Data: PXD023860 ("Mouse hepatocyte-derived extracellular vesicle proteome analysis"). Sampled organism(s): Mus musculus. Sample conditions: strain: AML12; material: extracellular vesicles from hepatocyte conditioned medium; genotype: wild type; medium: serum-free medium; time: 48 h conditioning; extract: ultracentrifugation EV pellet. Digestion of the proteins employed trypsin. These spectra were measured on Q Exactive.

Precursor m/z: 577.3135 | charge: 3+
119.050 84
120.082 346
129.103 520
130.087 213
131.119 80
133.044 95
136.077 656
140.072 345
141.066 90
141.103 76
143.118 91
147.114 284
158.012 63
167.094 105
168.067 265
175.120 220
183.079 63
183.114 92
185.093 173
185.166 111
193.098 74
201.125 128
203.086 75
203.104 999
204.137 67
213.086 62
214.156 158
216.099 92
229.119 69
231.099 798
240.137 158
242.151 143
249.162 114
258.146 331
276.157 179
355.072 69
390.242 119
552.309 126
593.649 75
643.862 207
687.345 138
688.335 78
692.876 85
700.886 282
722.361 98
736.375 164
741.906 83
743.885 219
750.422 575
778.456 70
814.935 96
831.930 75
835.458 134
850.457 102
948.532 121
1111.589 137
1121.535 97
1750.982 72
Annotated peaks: 147.114: y1 +K | 276.157: y2 +E | 552.309: y4 +YI | 643.862: y10^2+ | 700.886: y11^2+ +N | 750.422: y12^2+ +V | 814.935: y13^2+ +E | 231.099: b2 +TE | 129.103: y1-H2O | 130.087: y1-NH3 | 258.146: y2-H2O | 741.906: y12-NH3^2+ | 213.086: b2-H2O | 203.104: a2 | 201.125: int(EV-CO) | 216.099: int(NT) | 229.119: int(EV) | 390.242: int(LIY) | 136.077: imm. Y
Proposed peptide: TEVNTNH[Carbamidomethyl]VLIYIEK (65%); another sequence or form (35%)
Measured neutral mass: 1728.919 Da